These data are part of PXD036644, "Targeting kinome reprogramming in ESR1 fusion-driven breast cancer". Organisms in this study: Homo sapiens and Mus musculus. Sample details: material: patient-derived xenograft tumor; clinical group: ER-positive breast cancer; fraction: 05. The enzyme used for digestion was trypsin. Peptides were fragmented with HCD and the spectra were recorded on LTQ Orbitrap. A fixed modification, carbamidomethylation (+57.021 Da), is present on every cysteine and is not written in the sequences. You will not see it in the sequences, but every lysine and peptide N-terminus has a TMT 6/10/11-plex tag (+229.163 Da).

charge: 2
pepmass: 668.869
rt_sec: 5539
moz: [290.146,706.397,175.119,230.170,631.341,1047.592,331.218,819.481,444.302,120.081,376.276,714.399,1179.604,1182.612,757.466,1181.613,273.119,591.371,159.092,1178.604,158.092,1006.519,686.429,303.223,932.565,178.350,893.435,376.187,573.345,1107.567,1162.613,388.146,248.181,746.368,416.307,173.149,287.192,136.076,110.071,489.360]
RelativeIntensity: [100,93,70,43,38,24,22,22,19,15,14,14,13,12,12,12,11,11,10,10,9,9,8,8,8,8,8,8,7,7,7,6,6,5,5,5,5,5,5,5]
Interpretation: TLFDILDDR (confident, 99%)
PTMs: only the fixed ones; Chemical formula: C57[13C]4H98N13[15N]O19; Calculated monoisotopic mass: 1335.7237 Da; Intensity explained: 77%; Bond coverage: 8 of 8; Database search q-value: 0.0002; Precursor neutral mass: 1335.723 Da
Fragment matches: y2 290.146 | b4 706.397 | y1 175.119 | intact tag 230.170 | y5 631.341 | b7 1047.592 | b1 331.218 | b5 819.481 | b2 444.302 | imm(F) 120.081 | y2-NH3 273.119 | b3 591.371 | y1-NH3 158.092 | y8 1006.519 | a1 303.223 | b6 932.565 | y7 893.435 | LFD internal 376.187 | b8 1162.613 | y3-NH3 388.146 | y6 746.368 | a2 416.307